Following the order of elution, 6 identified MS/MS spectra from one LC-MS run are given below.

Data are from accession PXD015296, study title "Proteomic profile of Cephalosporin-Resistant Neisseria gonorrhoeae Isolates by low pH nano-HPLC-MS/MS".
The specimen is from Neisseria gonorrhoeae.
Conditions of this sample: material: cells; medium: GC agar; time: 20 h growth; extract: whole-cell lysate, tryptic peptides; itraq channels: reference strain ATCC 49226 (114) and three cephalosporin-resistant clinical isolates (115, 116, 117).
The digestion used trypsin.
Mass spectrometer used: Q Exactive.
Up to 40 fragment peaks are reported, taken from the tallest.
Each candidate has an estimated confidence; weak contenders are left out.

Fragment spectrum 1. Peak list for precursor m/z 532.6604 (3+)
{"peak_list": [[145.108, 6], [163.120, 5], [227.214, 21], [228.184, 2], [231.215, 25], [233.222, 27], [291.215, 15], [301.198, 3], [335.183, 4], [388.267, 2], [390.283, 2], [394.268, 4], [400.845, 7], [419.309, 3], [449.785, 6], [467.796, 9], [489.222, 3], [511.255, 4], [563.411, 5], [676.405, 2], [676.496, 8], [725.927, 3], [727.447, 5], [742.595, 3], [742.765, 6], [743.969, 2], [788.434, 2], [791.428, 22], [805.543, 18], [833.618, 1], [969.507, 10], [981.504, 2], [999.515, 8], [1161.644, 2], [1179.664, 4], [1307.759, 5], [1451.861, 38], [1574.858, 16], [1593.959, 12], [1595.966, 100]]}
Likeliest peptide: [iTRAQ4plex]-K[iTRAQ4plex]MQDELK[iTRAQ4plex]K[iTRAQ4plex], confident
Peak identities:
  1595.97 precursor
  791.43 b4
  805.54 y4
  291.22 y1
  676.50 y3
  145.11 whole tag
  563.41 y2
  1179.66 y7
  394.27 y4-H2O^2
  1161.64 y7-H2O
  676.41 b3

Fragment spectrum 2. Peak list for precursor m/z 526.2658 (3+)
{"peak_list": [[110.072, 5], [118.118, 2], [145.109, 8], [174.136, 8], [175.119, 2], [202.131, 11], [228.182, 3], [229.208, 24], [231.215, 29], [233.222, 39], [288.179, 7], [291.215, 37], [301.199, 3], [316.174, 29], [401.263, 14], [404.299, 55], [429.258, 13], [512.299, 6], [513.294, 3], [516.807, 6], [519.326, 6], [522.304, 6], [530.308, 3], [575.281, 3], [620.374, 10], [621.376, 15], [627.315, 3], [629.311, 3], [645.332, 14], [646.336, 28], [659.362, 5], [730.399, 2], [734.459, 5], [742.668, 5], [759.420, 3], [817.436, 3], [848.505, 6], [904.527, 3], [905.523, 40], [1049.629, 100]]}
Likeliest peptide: [iTRAQ4plex]-VSEDGQSAHTVFR, probable
Peak identities:
  145.11 whole tag
  522.30 y4
  110.07 imm H
  659.36 y5
  575.28 b4
  817.44 y7
  175.12 y1
  730.40 y6

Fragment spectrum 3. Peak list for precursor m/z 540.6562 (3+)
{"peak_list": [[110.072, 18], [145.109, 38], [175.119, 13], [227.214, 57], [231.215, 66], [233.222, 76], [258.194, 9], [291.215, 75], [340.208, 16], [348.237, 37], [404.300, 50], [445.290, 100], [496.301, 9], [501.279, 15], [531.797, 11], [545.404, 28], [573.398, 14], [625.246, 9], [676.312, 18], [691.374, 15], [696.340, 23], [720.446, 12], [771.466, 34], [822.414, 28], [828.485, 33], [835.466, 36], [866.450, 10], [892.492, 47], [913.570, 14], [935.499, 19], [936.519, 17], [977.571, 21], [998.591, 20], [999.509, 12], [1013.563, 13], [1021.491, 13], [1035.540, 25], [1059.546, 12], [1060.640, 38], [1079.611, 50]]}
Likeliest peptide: [iTRAQ4plex]-K[iTRAQ4plex]GVM[Oxidation]DGLGLPGK[iTRAQ4plex], confident
Peak identities:
  445.29 y3
  291.22 y1
  892.49 b6
  145.11 whole tag
  348.24 y2
  835.47 b5
  771.47 b5-CH4SO
  828.49 b6-CH4SO
  545.40 a3
  998.59 b8-CH4SO
  573.40 b3
  531.80 b8^2

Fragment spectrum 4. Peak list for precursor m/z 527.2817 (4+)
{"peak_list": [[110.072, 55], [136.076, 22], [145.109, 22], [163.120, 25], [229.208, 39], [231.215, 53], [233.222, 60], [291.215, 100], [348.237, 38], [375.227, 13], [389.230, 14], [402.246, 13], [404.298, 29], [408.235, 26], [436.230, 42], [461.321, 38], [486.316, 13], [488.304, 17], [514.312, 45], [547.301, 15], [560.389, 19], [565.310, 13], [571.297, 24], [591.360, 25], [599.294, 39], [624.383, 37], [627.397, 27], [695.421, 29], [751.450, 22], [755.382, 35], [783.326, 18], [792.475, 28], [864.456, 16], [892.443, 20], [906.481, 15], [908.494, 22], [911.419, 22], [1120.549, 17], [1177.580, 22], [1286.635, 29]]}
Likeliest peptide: [iTRAQ4plex]-SGFYVGHLDGHPAGYIK[iTRAQ4plex], confident
Peak identities:
  291.22 y1
  110.07 imm H
  436.23 b3
  599.29 b4
  624.38 y4
  755.38 b6
  404.30 y2
  695.42 y5
  792.48 y6
  408.24 a3
  571.30 a4
  145.11 whole tag
  1177.58 b10
  136.08 imm Y
  892.44 b7
  1120.55 b9

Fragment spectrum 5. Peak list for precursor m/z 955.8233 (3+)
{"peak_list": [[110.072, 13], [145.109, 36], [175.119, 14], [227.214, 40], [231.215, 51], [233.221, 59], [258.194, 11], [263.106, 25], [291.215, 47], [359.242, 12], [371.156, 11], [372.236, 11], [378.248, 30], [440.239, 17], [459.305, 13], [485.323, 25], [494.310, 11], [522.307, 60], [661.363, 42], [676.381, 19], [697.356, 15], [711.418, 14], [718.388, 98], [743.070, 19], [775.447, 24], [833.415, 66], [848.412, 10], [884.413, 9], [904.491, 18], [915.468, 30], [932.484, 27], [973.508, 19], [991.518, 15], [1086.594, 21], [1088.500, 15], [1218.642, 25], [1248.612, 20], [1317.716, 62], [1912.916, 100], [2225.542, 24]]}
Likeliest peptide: [iTRAQ4plex]-TLYPGVESLNVAVMGC[Carbamidomethyl]VVNGPGESK[iTRAQ4plex], probable
Peak identities:
  718.39 y6
  1317.72 b11
  522.31 b3
  291.22 y1
  661.36 y5
  145.11 whole tag
  378.25 y2
  1218.64 b10
  775.45 b6
  1086.59 b9-H2O
  676.38 b5
  973.51 b8-H2O
  904.49 b7
  991.52 b8
  359.24 b2
  371.16 internal PGES
  494.31 a3

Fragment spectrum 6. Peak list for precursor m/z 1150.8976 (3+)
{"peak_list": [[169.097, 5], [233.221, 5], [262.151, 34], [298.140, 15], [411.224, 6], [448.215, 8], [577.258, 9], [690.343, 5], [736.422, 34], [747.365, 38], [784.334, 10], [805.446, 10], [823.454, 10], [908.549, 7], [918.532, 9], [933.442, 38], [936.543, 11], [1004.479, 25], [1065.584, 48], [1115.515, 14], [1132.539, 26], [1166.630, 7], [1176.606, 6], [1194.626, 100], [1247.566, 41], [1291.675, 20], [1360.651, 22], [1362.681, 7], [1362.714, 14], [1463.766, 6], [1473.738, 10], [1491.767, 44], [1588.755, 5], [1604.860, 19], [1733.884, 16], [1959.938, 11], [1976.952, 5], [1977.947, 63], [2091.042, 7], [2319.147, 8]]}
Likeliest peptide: [iTRAQ4plex]-K[iTRAQ4plex]GFDSLEEPAELEEDLLDQAWGLEADSR, confident
Peak identities:
  1194.63 b8
  1977.95 b15
  1065.58 b7
  1491.77 b11
  1247.57 y11
  747.37 y7
  933.44 y8
  262.15 y2
  736.42 b4
  1132.54 y10
  1004.48 y9
  1360.65 y12
  1291.68 b9
  1733.88 b13
  298.14 internal EPA
  1362.71 b10
  1115.52 y10-NH3
  936.54 b6
  1959.94 y17
  805.45 b5-H2O
  823.45 b5
  1473.74 y13
  577.26 y5
  918.53 b6-H2O
  448.22 y4
  2319.15 b18
  2091.04 b16
  908.55 a6
  1166.63 a8
  411.22 internal PAEL
  1176.61 b8-H2O
  1463.77 a11
  690.34 y6
  169.10 internal PA
  1588.76 y14